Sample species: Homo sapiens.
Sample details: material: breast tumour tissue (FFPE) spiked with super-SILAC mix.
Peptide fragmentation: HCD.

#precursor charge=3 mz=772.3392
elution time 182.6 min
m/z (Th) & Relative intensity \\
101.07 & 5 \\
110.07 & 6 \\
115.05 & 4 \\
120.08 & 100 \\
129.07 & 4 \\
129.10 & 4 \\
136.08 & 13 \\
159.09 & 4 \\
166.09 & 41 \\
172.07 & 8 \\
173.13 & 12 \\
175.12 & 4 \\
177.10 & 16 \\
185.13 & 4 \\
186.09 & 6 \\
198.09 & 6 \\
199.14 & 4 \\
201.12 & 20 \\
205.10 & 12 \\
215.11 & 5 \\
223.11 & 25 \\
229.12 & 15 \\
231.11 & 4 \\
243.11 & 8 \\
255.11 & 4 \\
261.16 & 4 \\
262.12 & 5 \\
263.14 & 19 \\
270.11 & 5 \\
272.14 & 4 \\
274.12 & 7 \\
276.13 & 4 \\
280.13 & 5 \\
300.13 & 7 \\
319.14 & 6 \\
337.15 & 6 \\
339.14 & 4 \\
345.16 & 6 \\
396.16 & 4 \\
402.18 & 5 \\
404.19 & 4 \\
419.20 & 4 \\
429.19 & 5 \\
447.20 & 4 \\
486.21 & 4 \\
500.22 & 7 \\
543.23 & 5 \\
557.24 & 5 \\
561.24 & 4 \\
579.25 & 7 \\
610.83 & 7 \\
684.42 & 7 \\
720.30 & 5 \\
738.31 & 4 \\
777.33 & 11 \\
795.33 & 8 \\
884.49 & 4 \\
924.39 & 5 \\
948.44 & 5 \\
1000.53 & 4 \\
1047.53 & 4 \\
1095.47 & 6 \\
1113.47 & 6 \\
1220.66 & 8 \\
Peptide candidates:
1. FGAGAGGGYGFGGGAGSGFGFGGGAGGGF, 90%
Modified residues: none | Elemental formula: C105H135N29O32 | Calculated monoisotopic mass: 2313.9828 Da | Explained intensity: 58% | Backbone bonds with an ion: 9 of 28 | Protein: Keratin, type II cytoskeletal 5 (KRT5, P13647) | Organism: Homo sapiens
Labelled peaks:
m/z 166.09: y(1)
m/z 223.11: y(2)
m/z 280.13: y(3)
m/z 337.15: y(4)
m/z 579.25: y(8)
m/z 205.10: b(2)
m/z 276.13: b(3)
m/z 404.19: b(5)
m/z 1113.47: b(14)
m/z 262.12: y(3)-H2O
m/z 319.14: y(4)-H2O
m/z 500.22: b(7)-H2O
m/z 557.24: b(8)-H2O
m/z 720.30: b(9)-H2O
m/z 777.33: b(10)-H2O
m/z 924.39: b(11)-H2O
m/z 1095.47: b(14)-H2O
m/z 177.10: a(2)
m/z 101.07: int. GA-CO
m/z 115.05: int. GG
m/z 129.07: int. GA
m/z 172.07: int. GGG
m/z 186.09: int. GAG
m/z 243.11: int. GAGG
m/z 120.08: immonium F
m/z 136.08: immonium Y